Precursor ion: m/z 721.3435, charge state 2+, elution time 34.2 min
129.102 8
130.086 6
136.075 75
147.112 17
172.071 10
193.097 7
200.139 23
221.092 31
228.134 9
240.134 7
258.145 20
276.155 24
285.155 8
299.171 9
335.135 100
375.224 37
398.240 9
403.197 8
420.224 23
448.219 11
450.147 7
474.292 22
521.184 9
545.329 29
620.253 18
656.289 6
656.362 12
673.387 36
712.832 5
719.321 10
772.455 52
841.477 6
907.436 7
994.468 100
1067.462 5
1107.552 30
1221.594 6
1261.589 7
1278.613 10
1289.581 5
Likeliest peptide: YGNLC(+119.00)VQAVVEK
Confidence: 0.90
PTMs: cysteinylation on C5 | Elemental formula: C61H100N16O20S2 | Theoretical neutral mass: 1440.6741 Da | Matched intensity: 92% | Cleavages seen: 11 of 11 | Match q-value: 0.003 | Measured neutral mass: 1440.672 Da
Fragment annotation: 129.10: y_1-H2O+, 130.09: y_1-NH3+, 136.08: imm Y, 147.11: y_1+, 172.07: internal-GN, 193.10: a_2+, 200.14: internal-NL-CO, 221.09: b_2+, 228.13: internal-NL, 258.15: y_2-H2O+, 276.16: y_2+, 285.16: internal-GNL, 299.17: internal-VQA, 335.14: b_3+, 375.22: y_3+, 398.24: internal-VQAV, 420.22: a_4+, 448.22: b_4+, 450.15: internal-NLC(+119.00), 474.29: y_4+, 521.18: internal-C(+119.00)VQA, 545.33: y_5+, 656.36: y_6-NH3+, 673.39: y_6+, 712.83: parent-NH3++, 772.46: y_7+, 994.47: y_8+, 1067.46: b_9+, 1107.55: y_9+, 1221.59: y_10+, 1261.59: y_11-NH3+, 1278.61: y_11+

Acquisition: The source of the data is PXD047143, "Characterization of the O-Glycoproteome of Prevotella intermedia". Source organism: Prevotella intermedia ATCC 25611 = DSM 20706. Sample details: strain: ATCC 25611. For digestion, trypsin was used. MS/MS acquired on Orbitrap Fusion Lumos.